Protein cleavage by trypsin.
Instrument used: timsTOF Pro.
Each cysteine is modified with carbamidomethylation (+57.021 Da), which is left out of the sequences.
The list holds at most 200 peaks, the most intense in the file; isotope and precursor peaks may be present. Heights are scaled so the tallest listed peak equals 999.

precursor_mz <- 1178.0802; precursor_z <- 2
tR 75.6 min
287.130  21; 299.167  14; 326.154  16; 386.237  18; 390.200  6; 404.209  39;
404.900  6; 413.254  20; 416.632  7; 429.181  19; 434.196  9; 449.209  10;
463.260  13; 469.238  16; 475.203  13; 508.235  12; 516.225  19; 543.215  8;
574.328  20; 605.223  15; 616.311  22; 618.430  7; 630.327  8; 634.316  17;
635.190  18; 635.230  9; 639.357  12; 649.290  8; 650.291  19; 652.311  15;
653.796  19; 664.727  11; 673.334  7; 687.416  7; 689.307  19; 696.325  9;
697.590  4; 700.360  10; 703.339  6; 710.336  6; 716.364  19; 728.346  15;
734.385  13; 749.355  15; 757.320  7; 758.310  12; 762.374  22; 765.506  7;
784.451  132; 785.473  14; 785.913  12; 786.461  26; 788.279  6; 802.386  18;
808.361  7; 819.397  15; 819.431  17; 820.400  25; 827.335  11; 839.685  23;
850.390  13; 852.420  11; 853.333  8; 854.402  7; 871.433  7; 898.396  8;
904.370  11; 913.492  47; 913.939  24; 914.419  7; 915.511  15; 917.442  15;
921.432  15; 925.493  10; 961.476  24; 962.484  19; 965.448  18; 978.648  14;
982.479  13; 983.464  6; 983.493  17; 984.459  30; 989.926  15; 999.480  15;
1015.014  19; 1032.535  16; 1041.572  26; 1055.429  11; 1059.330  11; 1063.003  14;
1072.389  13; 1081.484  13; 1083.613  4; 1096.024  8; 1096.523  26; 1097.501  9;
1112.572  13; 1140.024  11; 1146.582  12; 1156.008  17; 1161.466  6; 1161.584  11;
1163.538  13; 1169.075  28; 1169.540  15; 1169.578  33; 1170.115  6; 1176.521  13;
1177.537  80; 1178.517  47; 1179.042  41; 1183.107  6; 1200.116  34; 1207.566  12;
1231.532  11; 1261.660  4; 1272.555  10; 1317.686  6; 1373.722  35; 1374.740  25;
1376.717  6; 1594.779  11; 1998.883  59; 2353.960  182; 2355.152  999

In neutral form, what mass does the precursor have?
The value is 2354.146 Da, the product of (m/z − 1.00728) and 2.

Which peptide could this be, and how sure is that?
1. ASQFQSLGYGGFAQEPLGLQEK: secure, 99%

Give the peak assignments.
y3 at 404.209 | y5 at 574.328 | y7 at 784.451 | y8 at 913.492 | y9 at 1041.572 | y10 at 1112.572 | y11²⁺ at 630.327 | y13 at 1373.722 | y18²⁺ at 961.476 | b3 at 287.130 | b4 at 434.196 | b6 at 649.290 | b7 at 762.374 | b8 at 819.397 | b9 at 982.479 | b11 at 1096.523 | b8-NH3 at 802.386 | b9-NH3 at 965.448 | a7 at 734.385 | precursor-H2O²⁺ at 1169.075 | precursor at 2355.152 | precursor-H2O²⁺+i at 1169.578

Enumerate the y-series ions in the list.
y3, y5, y7, y8, y9, y10, y11, y13 and y18.

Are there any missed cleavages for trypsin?
No missed sites.

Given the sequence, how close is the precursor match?
The theoretical value, m/z 1178.0844, yields a relative error of -3.6 ppm.

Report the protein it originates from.
Zona pellucida sperm-binding protein 3 (LOC113060812, A0A6P6LMR3, Carassius auratus), residues 59 to 80; it is shared, with other genes numbering 3.